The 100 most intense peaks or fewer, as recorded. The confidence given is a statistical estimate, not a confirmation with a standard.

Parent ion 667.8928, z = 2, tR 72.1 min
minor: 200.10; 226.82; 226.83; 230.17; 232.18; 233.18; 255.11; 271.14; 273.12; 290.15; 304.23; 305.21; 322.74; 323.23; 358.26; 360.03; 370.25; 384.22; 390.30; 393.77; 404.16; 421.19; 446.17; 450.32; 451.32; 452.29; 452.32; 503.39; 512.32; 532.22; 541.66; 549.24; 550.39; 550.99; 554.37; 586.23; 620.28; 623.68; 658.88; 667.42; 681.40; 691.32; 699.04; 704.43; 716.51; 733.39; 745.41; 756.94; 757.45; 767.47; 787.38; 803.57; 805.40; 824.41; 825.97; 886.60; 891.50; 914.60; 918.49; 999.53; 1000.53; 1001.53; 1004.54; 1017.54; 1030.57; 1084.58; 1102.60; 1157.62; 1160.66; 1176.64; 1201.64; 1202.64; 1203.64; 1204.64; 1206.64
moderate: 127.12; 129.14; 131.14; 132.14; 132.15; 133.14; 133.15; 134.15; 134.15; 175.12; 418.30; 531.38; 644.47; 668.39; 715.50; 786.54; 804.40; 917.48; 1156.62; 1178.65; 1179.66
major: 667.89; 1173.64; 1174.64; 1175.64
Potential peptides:
1. [TMTpro]-LILAAQMDR | almost certain
Modifications: a TMTpro tag on the N-terminus
Formula: C52[13C]7H104N14[15N]2O16S
Precursor error: -0.1 ppm
Matched intensity: 59%
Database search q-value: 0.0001
Neutral mass: 1333.771 Da
Fragment assignments: 175.12 y1+, 290.15 y2+, 421.19 y3+, 549.24 y4+, 620.28 y5+, 691.32 y6+, 804.40 y7+, 917.48 y8+, 418.30 b1+, 531.38 b2+, 644.47 b3+, 715.50 b4+, 786.54 b5+, 914.60 b6+, 1160.66 b8+, 273.12 y2-NH3+, 404.16 y3-NH3+, 532.22 y4-NH3+, 787.38 y7-NH3+, 390.30 a1+, 503.39 a2+, 886.60 a6+, 658.88 prec-H2O++, 667.89 prec++, 271.14 int. AAQ, 384.22 int. LAAQ, 446.17 int. AQMD, 305.21 whole tag, 127.12 reporter ion, 129.14 reporter ion, 131.14 reporter ion, 132.14 reporter ion, 132.15 reporter ion, 133.14 reporter ion, 133.15 reporter ion, 134.15 reporter ion, 134.15 reporter ion, 668.39 prec++ isotope, 716.51 b4+ isotope, 805.40 y7+ isotope, 918.49 y8+ isotope

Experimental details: Enzyme used for proteolysis: trypsin. Instrument: Orbitrap Fusion Lumos.